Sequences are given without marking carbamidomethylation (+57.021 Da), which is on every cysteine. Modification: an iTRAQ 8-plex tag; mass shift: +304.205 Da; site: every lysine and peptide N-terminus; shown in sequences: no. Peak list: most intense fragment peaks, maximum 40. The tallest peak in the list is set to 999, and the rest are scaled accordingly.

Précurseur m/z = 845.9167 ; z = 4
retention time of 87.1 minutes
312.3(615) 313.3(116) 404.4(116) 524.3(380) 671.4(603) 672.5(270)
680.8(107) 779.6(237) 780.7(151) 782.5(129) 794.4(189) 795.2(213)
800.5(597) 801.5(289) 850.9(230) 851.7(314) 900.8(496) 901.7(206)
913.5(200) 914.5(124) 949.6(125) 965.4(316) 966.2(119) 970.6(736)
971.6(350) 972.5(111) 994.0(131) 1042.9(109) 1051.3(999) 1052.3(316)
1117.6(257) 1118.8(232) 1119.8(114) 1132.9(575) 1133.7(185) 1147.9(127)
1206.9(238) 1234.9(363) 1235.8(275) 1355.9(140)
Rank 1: VLFDAVCNHLNLVEGDYFGLEFPDHR (prob. 0.99)
Chemical formula: C147[13C]7H226N39[15N]O44S | Calculated monoisotopic mass: 3379.6603 Da | Precursor mass error: -6.7 ppm | Share of listed intensity explained: 73% | Cleavages seen: 15 of 25 | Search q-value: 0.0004 | Protein match: FERM, ARHGEF and pleckstrin domain-containing protein 1 (Farp1, F1LYQ8) | Neutral mass: 3379.638 Da | Order taken from the database: L2-D4, A5-V6, C7-H9, L10-N11, L12-V13, G15-D16, P23-D24, H25-R26
What each peak is: 312.3 -> y2, 524.3 -> y4, 671.4 -> y5, 800.5 -> y6, 913.5 -> y7, 970.6 -> y8, 1117.6 -> y9, 404.4 -> b1, 779.6 -> b4, 949.6 -> b6, 680.8 -> b9(2+), 794.4 -> b11(2+), 900.8 -> b13(2+), 965.4 -> b14(2+), 1051.3 -> b16(2+), 1132.9 -> b17(2+), 1234.9 -> b19(2+), 1355.9 -> b21(2+), 782.5 -> y6-H2O or y13-H2O(2+), 672.5 -> y5 M+1, 780.7 -> b4 M+1, 801.5 -> y6 M+1, 914.5 -> y7 M+1, 971.6 -> y8 M+1

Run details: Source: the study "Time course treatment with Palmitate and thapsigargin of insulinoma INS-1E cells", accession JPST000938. The sample under study is from Rattus rattus. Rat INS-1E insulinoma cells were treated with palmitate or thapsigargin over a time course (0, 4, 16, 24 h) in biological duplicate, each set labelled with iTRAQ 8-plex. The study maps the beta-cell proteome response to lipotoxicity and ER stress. Recorded for this sample: material: INS-1E insulinoma cells; strain: INS-1E. Digestion was done with trypsin. Instrument used: LTQ Orbitrap Velos. Fragmentation used: CID. MS2 resolution: low (0.5 m/z tolerance).